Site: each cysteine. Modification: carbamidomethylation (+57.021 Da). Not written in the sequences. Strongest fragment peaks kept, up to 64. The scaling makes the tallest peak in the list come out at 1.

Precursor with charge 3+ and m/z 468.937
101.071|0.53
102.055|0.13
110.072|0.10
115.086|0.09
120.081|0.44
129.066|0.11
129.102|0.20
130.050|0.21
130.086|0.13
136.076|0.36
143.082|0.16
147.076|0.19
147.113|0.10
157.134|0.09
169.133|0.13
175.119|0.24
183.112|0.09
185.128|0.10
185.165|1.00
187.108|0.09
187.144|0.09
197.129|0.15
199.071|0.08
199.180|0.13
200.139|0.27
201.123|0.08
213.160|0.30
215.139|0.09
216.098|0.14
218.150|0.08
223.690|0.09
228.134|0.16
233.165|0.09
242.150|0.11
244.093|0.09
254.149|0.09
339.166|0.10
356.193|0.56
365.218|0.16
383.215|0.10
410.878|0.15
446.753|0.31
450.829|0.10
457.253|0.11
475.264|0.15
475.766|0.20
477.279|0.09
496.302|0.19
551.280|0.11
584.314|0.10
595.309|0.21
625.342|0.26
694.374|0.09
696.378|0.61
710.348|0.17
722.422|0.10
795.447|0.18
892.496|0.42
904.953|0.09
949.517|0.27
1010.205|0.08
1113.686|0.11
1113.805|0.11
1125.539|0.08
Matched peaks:
ion	m/z
y1	175.119
y3	383.215
y4	496.302
y5	625.342
y6	696.378
y7	795.447
y8	892.496
y8(2+)	446.753
y9	949.517
y9(2+)	475.264
b2	213.160
a2	185.165
internal GPV	254.149
imm(E)	102.055
imm(H)	110.072
Possible sequences:
- VIAATGPVAELAHR	99%
Mods: none
Elemental formula: C62H105N19O18
Intensity explained: 37%
Bond coverage: 9 of 13
Protein: Glutamine--fructose-6-phosphate aminotransferase [isomerizing] (glmS, P9WN49)
Order not shown by the fragments: V1-I2, A3-T5, A12-H13

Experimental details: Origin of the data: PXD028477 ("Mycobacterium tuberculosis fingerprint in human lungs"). Species listed for the study: Homo sapiens and Mycobacterium tuberculosis H37Rv. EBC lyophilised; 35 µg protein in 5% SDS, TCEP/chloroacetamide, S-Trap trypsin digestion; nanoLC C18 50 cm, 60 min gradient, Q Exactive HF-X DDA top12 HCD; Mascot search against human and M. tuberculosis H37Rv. Experimental condition: material: exhaled breath condensate; extract: total protein, trypsin digest. Cleavage enzyme: trypsin. Source instrument: Q Exactive HF-X.